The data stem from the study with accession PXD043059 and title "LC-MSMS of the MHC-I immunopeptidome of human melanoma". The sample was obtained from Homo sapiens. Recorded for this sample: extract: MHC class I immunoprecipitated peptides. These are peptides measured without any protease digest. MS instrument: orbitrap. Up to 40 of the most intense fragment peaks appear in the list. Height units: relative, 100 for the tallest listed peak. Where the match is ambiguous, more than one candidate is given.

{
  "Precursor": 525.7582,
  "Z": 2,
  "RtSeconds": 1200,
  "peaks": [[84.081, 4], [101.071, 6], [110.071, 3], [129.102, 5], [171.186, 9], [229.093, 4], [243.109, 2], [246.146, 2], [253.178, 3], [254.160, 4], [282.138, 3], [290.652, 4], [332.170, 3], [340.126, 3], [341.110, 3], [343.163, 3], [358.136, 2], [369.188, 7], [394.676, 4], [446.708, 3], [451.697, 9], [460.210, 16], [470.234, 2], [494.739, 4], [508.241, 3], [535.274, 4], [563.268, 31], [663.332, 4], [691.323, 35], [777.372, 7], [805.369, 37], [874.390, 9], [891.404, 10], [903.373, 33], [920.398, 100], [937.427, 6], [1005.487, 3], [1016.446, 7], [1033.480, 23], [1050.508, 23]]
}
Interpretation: RPDGHQNNL - 99%
Calculated monoisotopic mass: 1049.5003 Da
Mass error: +1.5 ppm
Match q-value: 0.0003
Taxon: Homo sapiens
Measured neutral mass: 1049.502 Da
Order not fixed by the main ion series: R1-P2, G4-H5
Interpreted peaks: 101.071 = immonium Q | 110.071 = immonium H | 246.146 = y(2) | 254.160 = b(2) | 282.138 = b(5)++ | 343.163 = y(3)-NH3 | 369.188 = b(3) | 394.676 = b(7)-NH3++ | 451.697 = b(8)-NH3++ | 460.210 = b(8)++ | 470.234 = y(4)-H2O | 535.274 = a(5) | 563.268 = b(5) | 663.332 = a(6) | 691.323 = b(6) | 777.372 = a(7) | 805.369 = b(7) | 1050.508 = prec